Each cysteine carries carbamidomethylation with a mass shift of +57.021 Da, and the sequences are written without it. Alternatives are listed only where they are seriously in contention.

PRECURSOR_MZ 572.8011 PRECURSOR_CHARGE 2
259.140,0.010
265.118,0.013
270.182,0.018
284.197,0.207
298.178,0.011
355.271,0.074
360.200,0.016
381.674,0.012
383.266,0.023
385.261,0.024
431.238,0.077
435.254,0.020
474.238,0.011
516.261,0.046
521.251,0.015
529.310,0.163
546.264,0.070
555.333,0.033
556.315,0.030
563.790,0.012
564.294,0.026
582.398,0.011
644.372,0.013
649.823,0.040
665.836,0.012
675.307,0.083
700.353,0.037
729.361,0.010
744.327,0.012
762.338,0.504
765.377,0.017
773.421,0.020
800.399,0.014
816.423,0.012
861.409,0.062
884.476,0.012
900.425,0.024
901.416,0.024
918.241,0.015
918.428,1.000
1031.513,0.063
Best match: IIGVSEDAQGR 0.99
Modified residues: none | Monoisotopic mass: 1143.5884 Da | Mass error: -0.7 ppm | Matched intensity: 80% | Backbone bonds with an ion: 8 of 10 | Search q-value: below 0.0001 | Protein match: Glycine dehydrogenase (decarboxylating) (gcvP, Q1D7X2) | Position in protein: 301-311 | Measured neutral mass: 1143.588 Da | Stretches of unproven order: Q9-R11
Identified fragments:
360.200  y3
431.238  y4
546.264  y5
675.307  y6
762.338  y7
381.674  y7^2
861.409  y8
918.428  y9
1031.513  y10
516.261  y10^2
284.197  b3
383.266  b4
744.327  y7-18
900.425  y9-18
355.271  a4
564.294  precursor-17^2
270.182  internal IGV

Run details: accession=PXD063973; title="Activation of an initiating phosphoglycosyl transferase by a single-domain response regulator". Sampled organism(s): Myxococcus xanthus DK 1622. Sample details: strain: DK1622 background; material: cells. Proteolysis was carried out with trypsin. Precursors were fragmented using HCD; instrument: Orbitrap Exploris 480.